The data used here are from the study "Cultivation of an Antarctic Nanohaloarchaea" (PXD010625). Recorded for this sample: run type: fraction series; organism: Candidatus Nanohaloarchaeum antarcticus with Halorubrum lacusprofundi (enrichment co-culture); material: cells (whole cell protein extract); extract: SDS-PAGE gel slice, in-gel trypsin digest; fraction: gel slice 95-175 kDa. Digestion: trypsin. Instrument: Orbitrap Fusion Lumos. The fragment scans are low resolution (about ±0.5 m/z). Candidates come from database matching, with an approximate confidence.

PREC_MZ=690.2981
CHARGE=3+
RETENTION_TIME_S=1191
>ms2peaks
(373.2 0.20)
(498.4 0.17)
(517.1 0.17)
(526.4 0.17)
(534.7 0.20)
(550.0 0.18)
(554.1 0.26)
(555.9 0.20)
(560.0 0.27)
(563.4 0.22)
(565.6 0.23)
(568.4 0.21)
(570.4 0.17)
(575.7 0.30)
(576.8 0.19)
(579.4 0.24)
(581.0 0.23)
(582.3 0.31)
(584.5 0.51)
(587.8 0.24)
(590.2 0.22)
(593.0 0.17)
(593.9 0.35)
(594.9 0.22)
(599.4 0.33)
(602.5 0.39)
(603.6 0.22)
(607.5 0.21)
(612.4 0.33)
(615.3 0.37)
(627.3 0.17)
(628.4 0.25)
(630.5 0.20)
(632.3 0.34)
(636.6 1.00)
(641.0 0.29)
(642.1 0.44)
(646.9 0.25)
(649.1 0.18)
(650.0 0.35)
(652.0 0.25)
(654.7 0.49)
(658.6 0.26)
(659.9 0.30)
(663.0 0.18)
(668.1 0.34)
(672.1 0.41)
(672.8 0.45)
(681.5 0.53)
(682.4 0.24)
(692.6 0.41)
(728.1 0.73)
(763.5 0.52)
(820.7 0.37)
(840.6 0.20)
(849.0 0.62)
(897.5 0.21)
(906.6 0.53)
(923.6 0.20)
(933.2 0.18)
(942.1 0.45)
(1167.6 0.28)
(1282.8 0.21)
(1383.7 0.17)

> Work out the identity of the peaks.
498.4 (y4), 627.3 (y5 +E), 555.9 (y10 2+), 1167.6 (y11 +G), 584.5 (y11 2+), 642.1 (y12 2+ +D), 1383.7 (y13 +T), 692.6 (y13 2+), 728.1 (y14 2+ +A), 763.5 (y15 2+ +A), 820.7 (y16 2+ +N), 849.0 (y17 2+ +G), 906.6 (y18 2+ +D), 942.1 (y19 2+ +A), 628.4 (y19 3+), 373.2 (b4), 615.3 (b7 +GNA), 570.4 (b18 3+), 897.5 (y18-H2O 2+)

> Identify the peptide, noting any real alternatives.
{"ADADGNAATDGGDSHSEHITK": 0.99}